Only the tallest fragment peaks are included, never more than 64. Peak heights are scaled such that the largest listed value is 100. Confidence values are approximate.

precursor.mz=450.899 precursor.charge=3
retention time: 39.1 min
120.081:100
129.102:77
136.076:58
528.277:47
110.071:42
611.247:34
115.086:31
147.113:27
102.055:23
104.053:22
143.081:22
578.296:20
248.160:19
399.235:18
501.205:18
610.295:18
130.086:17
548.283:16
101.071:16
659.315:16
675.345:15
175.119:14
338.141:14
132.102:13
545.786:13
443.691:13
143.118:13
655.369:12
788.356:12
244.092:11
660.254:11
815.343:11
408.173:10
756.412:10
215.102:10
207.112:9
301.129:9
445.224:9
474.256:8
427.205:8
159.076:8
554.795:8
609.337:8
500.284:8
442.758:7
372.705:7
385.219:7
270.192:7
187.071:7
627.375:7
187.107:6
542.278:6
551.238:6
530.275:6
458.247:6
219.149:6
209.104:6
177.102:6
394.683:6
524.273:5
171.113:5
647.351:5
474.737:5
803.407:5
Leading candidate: RIEEFQYHTK
Certainty: 99%
PTMs: none
Molecular formula: C61H91N17O18
Theoretical neutral mass: 1349.6728 Da
Matched intensity: 54%
Fragment ions:
120.081:100 (imm F)
129.102:77 (y(1)-H2O)
136.076:58 (imm Y)
528.277:47 (b(4))
110.071:42 (imm H)
611.247:34 (?)
115.086:31 (?)
147.113:27 (y(1))
102.055:23 (imm E)
104.053:22 (?)
143.081:22 (?)
578.296:20 (?)
248.160:19 (y(2))
399.235:18 (b(3))
501.205:18 (?)
610.295:18 (?)
130.086:17 (y(1)-NH3)
548.283:16 (y(4))
101.071:16 (imm Q)
659.315:16 (y(5)-NH3)
675.345:15 (b(5))
175.119:14 (?)
338.141:14 (?)
132.102:13 (?)
545.786:13 (?)
443.691:13 (?)
143.118:13 (?)
655.369:12 (?)
788.356:12 (?)
244.092:11 (?)
660.254:11 (?)
815.343:11 (?)
408.173:10 (?)
756.412:10 (?)
215.102:10 (?)
207.112:9 (?)
301.129:9 (internal YH)
445.224:9 (prec-NH3(3+))
474.256:8 (?)
427.205:8 (?)
159.076:8 (?)
554.795:8 (?)
609.337:8 (?)
500.284:8 (a(4))
442.758:7 (?)
372.705:7 (?)
385.219:7 (y(3))
270.192:7 (b(2))
187.071:7 (?)
627.375:7 (?)
187.107:6 (?)
542.278:6 (?)
551.238:6 (?)
530.275:6 (y(4)-H2O)
458.247:6 (?)
219.149:6 (?)
209.104:6 (?)
177.102:6 (?)
394.683:6 (?)
524.273:5 (?)
171.113:5 (?)
647.351:5 (a(5))
474.737:5 (b(7)-H2O(2+))
803.407:5 (b(6))

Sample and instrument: Proteolytic enzyme: trypsin. Setup: Orbitrap Exploris 480, HCD.